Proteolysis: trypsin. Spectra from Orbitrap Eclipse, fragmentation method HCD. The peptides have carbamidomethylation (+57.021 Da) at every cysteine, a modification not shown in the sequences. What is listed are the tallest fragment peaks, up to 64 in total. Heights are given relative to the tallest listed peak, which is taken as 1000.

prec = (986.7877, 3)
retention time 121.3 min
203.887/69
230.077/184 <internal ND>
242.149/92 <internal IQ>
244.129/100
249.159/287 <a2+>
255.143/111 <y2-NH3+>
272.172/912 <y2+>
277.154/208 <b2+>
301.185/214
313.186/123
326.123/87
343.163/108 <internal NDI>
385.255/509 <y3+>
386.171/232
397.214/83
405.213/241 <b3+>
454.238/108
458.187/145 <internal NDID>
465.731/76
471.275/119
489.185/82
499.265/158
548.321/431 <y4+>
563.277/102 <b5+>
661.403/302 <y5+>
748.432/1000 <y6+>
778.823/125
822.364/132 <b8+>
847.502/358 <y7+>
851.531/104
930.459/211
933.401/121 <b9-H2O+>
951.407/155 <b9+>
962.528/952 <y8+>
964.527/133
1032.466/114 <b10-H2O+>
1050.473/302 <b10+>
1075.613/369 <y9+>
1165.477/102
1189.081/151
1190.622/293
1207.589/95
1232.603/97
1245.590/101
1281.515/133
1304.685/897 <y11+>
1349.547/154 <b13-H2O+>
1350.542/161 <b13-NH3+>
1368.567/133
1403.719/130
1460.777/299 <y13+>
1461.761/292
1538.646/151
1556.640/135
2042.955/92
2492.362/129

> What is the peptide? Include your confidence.
YIQGTGSDEVDDSMGVNDIDVSLYIPR, probability 0.99

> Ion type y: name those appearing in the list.
y2, y3, y4, y5, y6, y7, y8, y9, y11 and y13.

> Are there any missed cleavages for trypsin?
No, none.

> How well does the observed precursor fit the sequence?
Theoretical m/z = 986.7940, thus error = -6.3 ppm.